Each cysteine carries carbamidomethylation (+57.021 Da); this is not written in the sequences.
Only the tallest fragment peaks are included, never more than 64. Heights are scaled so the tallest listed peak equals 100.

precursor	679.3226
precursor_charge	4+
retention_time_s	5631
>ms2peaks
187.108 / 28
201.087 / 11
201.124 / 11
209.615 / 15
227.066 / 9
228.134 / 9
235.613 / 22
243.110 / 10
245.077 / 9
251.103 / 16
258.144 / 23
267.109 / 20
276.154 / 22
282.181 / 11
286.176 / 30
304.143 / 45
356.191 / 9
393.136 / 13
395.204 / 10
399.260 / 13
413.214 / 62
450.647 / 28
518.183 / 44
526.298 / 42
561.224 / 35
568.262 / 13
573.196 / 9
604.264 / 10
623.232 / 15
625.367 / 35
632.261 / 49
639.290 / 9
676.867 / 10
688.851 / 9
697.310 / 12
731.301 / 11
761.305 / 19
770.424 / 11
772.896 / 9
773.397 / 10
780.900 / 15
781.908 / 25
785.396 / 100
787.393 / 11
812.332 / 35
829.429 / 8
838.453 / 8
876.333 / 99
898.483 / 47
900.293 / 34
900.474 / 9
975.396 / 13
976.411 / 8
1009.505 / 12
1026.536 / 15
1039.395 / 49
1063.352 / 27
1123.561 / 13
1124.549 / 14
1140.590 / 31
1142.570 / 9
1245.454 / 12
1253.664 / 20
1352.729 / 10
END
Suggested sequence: RM[Oxidation]PCAEDYLSVVLNQLCVLHEK and an aluminium ion in place of three protons (+23.958 Da), position not fixed by the fragments, probability 0.90
Species: Homo sapiens
Peak identities: 187.11 = internal SV; 201.09 = internal AE; 201.12 = internal LS; 228.13 = internal LN; 243.11 = internal NQ; 258.14 = y2-H2O; 267.11 = internal HE; 276.15 = y2; 286.18 = internal SVV; 304.14 = b2; 356.19 = internal LNQ; 395.20 = y3-H2O; 399.26 = internal LSVV; 413.21 = y3; 450.65 = b7 2+; 526.30 = y4; 561.22 = b4; 568.26 = b5-CH4SO; 604.26 = a5; 623.23 = b10-H2O 2+; 625.37 = y5; 632.26 = b5; 676.87 = y11 2+; 697.31 = b6-CH4SO; 731.30 = b12 2+; 761.31 = b6; 785.40 = y6; 898.48 = y7; 900.29 = b7; 1009.51 = y8-NH3; 1026.54 = y8; 1063.35 = b8; 1123.56 = y9-NH3; 1140.59 = y9; 1245.45 = b10-H2O; 1253.66 = y10; 1352.73 = y11

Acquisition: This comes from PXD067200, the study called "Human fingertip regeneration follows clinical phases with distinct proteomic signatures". Organism: Homo sapiens. Experimental condition: material: wound fluid; clinical group: fingertip amputation wound; treatment: silicone finger cap. The enzyme used for digestion was trypsin. The mass spectrometer used for acquisition was Q Exactive HF.